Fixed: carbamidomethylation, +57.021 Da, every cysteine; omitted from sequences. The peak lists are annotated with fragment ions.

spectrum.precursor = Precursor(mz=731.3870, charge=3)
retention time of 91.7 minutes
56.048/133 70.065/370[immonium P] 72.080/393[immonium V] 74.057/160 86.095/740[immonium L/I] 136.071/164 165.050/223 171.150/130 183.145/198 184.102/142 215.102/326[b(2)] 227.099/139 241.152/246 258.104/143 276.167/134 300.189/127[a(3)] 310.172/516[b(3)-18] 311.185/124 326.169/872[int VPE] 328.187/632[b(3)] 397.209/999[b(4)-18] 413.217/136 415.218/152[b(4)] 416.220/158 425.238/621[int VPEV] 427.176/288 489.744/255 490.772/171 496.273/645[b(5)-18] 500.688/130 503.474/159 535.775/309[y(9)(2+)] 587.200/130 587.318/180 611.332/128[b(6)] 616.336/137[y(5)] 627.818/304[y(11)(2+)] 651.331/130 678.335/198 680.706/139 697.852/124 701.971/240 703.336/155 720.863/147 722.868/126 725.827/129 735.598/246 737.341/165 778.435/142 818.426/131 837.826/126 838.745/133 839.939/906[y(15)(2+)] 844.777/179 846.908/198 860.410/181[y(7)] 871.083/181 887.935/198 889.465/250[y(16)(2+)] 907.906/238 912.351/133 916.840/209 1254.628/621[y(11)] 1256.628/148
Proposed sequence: (ac)-ATLSVPEVVPSPLEDAEQLR [0.90]
Mods: acetylation on the N-terminus
Error: +0.9 ppm
Share of listed intensity explained: 56%
Order not shown by the fragments: A1-T2, E7-V9, P10-S11, P12-L13, E14-D15, A16-R20

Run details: The sample comes from Morus alba. Sample details: material: suspension culture cells; extract: total protein, phenol extraction, tryptic digest. enzyme=trypsin. Acquired on 6550 iFunnel Q-TOF LC/MS with CID.